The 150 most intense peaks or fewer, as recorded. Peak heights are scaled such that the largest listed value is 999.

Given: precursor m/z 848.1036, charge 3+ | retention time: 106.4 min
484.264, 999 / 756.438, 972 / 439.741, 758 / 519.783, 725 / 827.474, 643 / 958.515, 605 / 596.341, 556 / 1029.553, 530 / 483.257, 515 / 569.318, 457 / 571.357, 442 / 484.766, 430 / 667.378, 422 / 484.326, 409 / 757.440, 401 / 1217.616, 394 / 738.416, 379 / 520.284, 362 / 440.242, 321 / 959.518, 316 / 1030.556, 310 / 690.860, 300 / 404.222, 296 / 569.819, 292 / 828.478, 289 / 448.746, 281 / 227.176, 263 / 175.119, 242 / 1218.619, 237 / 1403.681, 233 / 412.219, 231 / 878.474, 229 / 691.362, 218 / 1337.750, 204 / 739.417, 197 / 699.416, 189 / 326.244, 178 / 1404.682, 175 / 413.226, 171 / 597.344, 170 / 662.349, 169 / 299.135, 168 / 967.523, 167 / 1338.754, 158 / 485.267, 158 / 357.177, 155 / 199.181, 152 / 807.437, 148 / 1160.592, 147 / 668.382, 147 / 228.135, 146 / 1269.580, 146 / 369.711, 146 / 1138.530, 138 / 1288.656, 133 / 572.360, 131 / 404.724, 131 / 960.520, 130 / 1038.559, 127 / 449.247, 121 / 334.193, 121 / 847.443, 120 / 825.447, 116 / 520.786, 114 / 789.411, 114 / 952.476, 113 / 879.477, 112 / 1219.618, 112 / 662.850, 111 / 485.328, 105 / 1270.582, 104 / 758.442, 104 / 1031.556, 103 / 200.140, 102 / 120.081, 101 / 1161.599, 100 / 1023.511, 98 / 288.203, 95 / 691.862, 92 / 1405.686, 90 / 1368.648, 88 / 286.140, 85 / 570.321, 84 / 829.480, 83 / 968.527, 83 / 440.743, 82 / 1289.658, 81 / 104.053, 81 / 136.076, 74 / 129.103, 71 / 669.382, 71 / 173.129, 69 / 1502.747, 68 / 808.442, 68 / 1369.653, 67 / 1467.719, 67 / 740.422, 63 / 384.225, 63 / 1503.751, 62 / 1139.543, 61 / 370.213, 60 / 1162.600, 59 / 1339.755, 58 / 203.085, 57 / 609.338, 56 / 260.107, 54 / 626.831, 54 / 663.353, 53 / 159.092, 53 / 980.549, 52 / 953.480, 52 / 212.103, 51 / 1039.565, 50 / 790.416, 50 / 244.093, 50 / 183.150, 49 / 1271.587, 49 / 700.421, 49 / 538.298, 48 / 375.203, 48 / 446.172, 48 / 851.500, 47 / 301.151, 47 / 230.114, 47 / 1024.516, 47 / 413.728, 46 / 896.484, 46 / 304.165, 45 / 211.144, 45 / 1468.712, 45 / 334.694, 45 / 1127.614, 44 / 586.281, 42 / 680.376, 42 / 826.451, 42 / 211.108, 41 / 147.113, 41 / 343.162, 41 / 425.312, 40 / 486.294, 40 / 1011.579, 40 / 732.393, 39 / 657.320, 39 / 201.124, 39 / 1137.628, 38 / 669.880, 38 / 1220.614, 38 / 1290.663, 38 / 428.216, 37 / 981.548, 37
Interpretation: [Acetyl]-SGNLALAASAAAVDAGMAMAGQSPVLR
Confidence: 90%
Chemical formula: C106H180N32O36S2; Precursor mass error: +8.3 ppm; Bond coverage: 14 of 26; Protein match: Polypyrimidine tract-binding protein 1 (PTBP1, P26599); Protein's organism: Homo sapiens
Assignments: y7 756.438, y8 827.474, y9 958.515, y10 1029.553, y5 571.357, y4 484.326, y7 13C 757.440, y12 1217.616, y9 13C 959.518, y10 13C 1030.556, y8 13C 828.478, y1 175.119, y12 13C 1218.619, y14 1403.681, internal QSPV 412.219, y6 699.416, y14 13C 1404.682, internal AAVD 357.177, y11 1160.592, y13 1288.656, y5 13C 572.360, y9 13C2 960.520, b11-NH3 952.476, y12 13C2 1219.618, y4 13C 485.328, y7 13C2 758.442, y10 13C2 1031.556, y11 13C 1161.599, b12-NH3 1023.511, y2 288.203, y14 13C2 1405.686, internal AVD 286.140, y8 13C2 829.480, y13 13C 1289.658, M immonium 104.053, y15 1502.747, y15 13C 1503.751, y11 13C2 1162.600, internal AGM 260.107, b11-NH3 13C 953.480, internal AAS-H2O 212.103, internal DAG 244.093, y6 13C 700.421, internal AASA 301.151, internal AAS 230.114, b12-NH3 13C 1024.516, internal VDAG 343.162, y12 13C3 1220.614, y13 13C2 1290.663

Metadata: Derived from Homo sapiens. Conditions of this sample: material: bladder tissue; method: LC-MS/MS, Q Exactive HF. Fragmentation mode: HCD.